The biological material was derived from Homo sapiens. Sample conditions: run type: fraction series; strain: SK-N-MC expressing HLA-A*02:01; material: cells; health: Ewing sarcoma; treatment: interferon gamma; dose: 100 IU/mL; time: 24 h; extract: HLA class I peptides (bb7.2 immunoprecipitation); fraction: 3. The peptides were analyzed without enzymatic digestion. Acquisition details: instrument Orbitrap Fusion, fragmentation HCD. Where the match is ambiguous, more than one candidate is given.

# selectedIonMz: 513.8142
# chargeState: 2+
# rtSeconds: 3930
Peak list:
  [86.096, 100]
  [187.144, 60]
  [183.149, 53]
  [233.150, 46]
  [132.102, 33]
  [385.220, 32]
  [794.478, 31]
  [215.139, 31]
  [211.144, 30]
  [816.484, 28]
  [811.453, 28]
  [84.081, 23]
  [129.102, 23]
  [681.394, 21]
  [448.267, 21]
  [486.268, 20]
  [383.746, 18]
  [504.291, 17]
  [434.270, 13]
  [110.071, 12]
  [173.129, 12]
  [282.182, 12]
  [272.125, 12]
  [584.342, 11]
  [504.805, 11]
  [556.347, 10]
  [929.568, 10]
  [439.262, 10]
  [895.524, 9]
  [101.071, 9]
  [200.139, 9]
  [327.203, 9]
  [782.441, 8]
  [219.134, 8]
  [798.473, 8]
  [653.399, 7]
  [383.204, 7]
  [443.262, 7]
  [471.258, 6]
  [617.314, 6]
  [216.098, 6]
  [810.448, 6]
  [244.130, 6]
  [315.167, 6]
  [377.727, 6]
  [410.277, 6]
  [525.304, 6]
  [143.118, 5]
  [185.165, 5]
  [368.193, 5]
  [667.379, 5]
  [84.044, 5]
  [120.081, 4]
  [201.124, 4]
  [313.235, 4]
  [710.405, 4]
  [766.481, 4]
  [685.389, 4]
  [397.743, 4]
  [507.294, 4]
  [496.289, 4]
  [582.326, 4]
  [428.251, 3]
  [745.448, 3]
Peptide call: PLAKDGVLTL, 0.99
Calculated mass: 1025.6121 Da
Error: +1.7 ppm
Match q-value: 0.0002
Taxon: Homo sapiens
Neutral mass: 1025.614 Da
Order taken from the database: none
Peaks accounted for: 84.081 is imm. K-NH3, 86.096 is imm. L/I, 132.102 is y1, 183.149 is a2, 200.139 is int AK, 211.144 is b2, 215.139 is y2-H2O, 233.150 is y2, 244.130 is int KD, 272.125 is int DGV, 282.182 is b3, 315.167 is int AKD, 397.743 is b8^2, 410.277 is b4, 428.251 is int LAKD, 439.262 is b9-H2O^2, 448.267 is b9^2, 504.805 is prec-H2O^2, 507.294 is b5-H2O, 525.304 is b5, 582.326 is b6, 653.399 is a7, 681.394 is b7, 745.448 is y7, 766.481 is a8, 794.478 is b8, 798.473 is y8-H2O, 816.484 is y8, 895.524 is b9, 929.568 is y9